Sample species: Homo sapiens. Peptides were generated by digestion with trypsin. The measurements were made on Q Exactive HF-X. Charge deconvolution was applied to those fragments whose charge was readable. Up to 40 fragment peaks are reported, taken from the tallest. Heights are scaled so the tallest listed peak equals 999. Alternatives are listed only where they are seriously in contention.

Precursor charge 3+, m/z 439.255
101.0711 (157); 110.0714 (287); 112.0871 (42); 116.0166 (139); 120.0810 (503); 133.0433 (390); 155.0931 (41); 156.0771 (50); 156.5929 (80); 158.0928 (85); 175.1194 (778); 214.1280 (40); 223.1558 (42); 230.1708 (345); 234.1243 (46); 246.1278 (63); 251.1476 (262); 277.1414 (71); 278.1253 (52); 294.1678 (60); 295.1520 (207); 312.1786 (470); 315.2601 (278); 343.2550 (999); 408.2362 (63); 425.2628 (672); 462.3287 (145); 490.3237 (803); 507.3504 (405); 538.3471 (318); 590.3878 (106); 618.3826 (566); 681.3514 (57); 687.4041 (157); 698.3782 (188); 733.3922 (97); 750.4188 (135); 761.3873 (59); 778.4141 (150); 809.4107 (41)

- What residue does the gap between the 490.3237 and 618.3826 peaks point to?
  The residue matching the gap of 128.0589 is glutamine (Q), residue mass 128.0586.

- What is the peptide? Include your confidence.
  (tmt)-LFQC(cam)LLHR, almost certain

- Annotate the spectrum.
  101.07 imm(Q) | 110.07 imm(H) | 112.09 imm(R-17) | 120.08 imm(F) | 133.04 imm(C(cam)) | 156.59 y2^2+ | 158.09 y1-17 | 175.12 y1 | 230.17 whole tag | 294.17 y2-18 | 295.15 y2-17 | 312.18 y2 | 315.26 a1 | 343.26 b1 | 408.24 y3-17 | 425.26 y3 | 462.33 a2 | 490.32 b2 | 538.35 y4 | 590.39 a3 | 618.38 b3 | 681.35 y5-17 | 698.38 y5 | 750.42 a4 | 761.39 b4-17 | 778.41 b4 | 809.41 y6-17

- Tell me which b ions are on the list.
  b1, b2, b3 and b4.